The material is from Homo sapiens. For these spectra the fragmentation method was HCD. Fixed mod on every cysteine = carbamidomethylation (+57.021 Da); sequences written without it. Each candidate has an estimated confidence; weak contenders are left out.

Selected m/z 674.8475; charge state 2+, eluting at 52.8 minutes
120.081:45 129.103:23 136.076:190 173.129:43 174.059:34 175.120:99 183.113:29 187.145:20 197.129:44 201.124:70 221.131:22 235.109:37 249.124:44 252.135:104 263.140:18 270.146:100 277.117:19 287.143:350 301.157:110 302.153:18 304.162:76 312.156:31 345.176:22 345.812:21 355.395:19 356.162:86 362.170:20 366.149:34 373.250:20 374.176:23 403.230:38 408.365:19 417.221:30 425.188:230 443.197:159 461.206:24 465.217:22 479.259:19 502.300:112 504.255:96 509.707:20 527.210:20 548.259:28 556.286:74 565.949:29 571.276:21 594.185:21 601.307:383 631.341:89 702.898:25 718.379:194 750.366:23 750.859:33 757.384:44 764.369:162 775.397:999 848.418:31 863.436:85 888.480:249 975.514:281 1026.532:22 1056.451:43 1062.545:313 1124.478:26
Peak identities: 175.120 [y1 +R] | 304.162 [y2 +E] | 403.230 [y3 +V] | 502.300 [y4 +V] | 631.341 [y5 +E] | 718.379 [y6 +S] | 775.397 [y7 +G] | 888.480 [y8 +L] | 975.514 [y9 +S] | 1062.545 [y10 +S] | 174.059 [b1 +(ac)-M] | 287.143 [b2 +L] | 374.176 [b3 +S] | 461.206 [b4 +S] | 757.384 [y7-H2O] | 479.259 [y9-H2O(2+)] | 356.162 [b3-H2O] | 443.197 [b4-H2O] | 556.286 [b5-H2O] | 173.129 [internal LS-CO] | 183.113 [internal LS-H2O] | 201.124 [internal LS] | 345.176 [internal SSLG]
Hits: {"(ac)-MLSSLGSEVVER": "99%"}
PTMs: acetylation on the N-terminus
Calculated monoisotopic mass: 1347.6704 Da
Matched intensity: 60%
Organism: Homo sapiens
Observed mass: 1347.680 Da